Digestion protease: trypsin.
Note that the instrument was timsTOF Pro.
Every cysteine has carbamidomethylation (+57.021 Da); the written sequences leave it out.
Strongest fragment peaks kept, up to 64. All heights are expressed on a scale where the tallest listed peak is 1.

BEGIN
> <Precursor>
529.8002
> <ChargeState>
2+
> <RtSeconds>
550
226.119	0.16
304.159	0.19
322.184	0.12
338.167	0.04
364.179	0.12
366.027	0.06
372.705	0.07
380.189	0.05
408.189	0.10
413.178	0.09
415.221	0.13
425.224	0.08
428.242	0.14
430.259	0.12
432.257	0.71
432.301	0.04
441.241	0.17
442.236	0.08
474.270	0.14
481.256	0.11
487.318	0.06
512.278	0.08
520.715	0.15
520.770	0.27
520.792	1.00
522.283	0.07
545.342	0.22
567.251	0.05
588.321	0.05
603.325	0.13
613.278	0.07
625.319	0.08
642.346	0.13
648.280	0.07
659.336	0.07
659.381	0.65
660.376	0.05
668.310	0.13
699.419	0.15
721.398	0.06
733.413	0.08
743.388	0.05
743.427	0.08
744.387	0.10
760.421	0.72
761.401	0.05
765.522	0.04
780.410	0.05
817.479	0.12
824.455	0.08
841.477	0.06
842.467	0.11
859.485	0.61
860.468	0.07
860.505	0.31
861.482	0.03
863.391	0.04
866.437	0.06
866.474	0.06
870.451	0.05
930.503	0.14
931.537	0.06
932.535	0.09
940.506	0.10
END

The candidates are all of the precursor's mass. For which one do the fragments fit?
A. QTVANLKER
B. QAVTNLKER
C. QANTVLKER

QAVTNLKER, labeled B. b and y ions matched to peaks: 4 for A, 7 for B and 5 for C.

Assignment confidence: very strong, 99%
Annotated peaks: y2 +ER (304.16), y3 +K (432.26), y4 +L (545.34), y5 +N (659.38), y6 +T (760.42), y7 +V (859.49), y7²⁺ (430.26), y5-NH3 (642.35), y7-H2O (841.48), y7-NH3 (842.47), b8-H2O (866.47), precursor-H2O²⁺ (520.79)